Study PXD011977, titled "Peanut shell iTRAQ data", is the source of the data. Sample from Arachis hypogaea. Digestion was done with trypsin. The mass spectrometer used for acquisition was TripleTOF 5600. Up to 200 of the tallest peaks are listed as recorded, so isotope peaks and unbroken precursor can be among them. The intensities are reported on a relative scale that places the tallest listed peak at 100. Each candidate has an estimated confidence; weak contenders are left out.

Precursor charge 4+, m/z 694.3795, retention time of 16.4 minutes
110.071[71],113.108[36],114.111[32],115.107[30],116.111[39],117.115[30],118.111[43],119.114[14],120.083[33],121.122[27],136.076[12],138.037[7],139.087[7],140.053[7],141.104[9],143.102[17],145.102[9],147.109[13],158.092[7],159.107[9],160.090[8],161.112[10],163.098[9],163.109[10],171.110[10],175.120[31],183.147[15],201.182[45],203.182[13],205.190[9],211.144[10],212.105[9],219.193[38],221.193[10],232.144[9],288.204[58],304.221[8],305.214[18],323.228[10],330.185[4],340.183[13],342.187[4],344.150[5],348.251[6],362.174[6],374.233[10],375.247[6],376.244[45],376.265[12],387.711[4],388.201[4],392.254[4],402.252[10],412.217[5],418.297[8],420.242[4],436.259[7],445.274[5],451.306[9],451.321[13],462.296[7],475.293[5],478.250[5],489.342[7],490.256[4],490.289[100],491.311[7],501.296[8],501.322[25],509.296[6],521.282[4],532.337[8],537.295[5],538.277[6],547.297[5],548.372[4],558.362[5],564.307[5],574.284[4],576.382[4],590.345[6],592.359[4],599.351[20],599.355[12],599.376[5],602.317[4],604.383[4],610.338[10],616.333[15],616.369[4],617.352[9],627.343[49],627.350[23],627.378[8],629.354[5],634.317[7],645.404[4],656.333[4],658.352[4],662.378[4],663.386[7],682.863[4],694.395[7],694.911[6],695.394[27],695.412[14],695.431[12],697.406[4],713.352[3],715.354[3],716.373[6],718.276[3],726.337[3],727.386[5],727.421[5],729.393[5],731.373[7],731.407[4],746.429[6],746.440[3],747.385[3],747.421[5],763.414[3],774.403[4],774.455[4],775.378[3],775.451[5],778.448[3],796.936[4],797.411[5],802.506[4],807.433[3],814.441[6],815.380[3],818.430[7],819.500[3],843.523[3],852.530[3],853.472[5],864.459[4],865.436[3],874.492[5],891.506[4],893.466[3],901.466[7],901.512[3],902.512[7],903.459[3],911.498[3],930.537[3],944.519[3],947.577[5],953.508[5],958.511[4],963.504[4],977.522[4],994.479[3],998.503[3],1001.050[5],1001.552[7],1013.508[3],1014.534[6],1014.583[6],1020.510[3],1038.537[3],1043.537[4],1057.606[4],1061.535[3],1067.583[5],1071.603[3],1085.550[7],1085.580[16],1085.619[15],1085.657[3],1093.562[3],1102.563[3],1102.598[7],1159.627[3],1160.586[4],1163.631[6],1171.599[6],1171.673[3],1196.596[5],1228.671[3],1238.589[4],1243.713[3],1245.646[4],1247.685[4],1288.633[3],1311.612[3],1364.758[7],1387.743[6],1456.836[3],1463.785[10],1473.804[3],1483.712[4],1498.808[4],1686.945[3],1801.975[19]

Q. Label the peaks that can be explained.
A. 175.120 = y_1; 232.144 = y_2; 402.252 = y_4; 501.322 = y_5; 616.333 = y_6; 731.373 = y_7; 1364.758 = y_10; 682.863 = y_10²⁺; 1463.785 = y_11; 796.936 = y_12²⁺; 853.472 = y_13²⁺; 1001.050 = y_16²⁺; 376.244 = b_1; 490.289 = b_2; 627.350 = b_3; 387.711 = b_4²⁺; 158.092 = y_1-NH3; 713.352 = y_7-H2O; 478.250 = b_6-NH3²⁺; 797.411 = b_12-H2O²⁺; 348.251 = a_1; 462.296 = a_2; 599.355 = a_3; 662.378 = internal NK[iTRAQ8plex]D; 110.071 = Imm-H; 305.214 = intact tag; 113.108 = reporter; 114.111 = reporter; 115.107 = reporter; 116.111 = reporter; 117.115 = reporter; 118.111 = reporter; 119.114 = reporter; 121.122 = reporter; 1001.552 = y_16²⁺ iso1

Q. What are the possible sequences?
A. [iTRAQ8plex]-ANHFPTPLEVSNK[iTRAQ8plex]DDVAVGR
Reliability: 99%
Runners-up: nothing close